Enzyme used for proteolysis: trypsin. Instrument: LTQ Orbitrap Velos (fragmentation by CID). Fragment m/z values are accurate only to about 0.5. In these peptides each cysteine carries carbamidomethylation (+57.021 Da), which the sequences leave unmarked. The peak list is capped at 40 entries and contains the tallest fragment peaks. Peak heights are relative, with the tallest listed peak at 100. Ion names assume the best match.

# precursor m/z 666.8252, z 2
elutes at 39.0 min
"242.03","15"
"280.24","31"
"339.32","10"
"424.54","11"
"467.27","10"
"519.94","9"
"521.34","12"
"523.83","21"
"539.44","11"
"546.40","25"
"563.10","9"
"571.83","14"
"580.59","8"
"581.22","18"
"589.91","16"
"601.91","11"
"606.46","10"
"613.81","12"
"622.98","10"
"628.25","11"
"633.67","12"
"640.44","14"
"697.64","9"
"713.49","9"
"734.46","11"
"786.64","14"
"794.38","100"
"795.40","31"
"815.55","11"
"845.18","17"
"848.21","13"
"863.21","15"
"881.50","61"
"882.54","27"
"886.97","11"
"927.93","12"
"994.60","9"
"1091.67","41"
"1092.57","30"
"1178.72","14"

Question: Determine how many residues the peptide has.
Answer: 12 residues in total.

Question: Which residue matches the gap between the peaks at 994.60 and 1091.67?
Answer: gap=97.07; residue=proline (P); residue mass=97.05

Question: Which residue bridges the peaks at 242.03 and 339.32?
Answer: Gap 97.29: proline (P), residue mass 97.05.

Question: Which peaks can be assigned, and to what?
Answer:
242.03  b3
339.32  b4
467.27  y3
521.34  b6-H2O
539.44  b6
546.40  y9(2+)
589.91  y10(2+)
697.64  y5
794.38  y6
795.40  y6+i
881.50  y7
882.54  y7+i
994.60  y8
1091.67  y9
1092.57  y9+i
1178.72  y10

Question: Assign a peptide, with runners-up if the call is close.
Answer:
#1 PGSPLSPTEYER (99%)

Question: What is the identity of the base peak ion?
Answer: What appears at m/z 794.38 is y6, namely the last 6 residues (PTEYER), charge 1+.

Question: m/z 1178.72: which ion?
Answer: Ion y10 is the peak at m/z 1178.72: the last 10 residues (SPLSPTEYER), charge 1+.

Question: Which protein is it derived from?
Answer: Acrosin-binding protein (ACRBP, Q29016), residues 34 to 45 (not unique: other genes encoding it, 1).

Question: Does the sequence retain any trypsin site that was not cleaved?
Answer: Zero missed sites.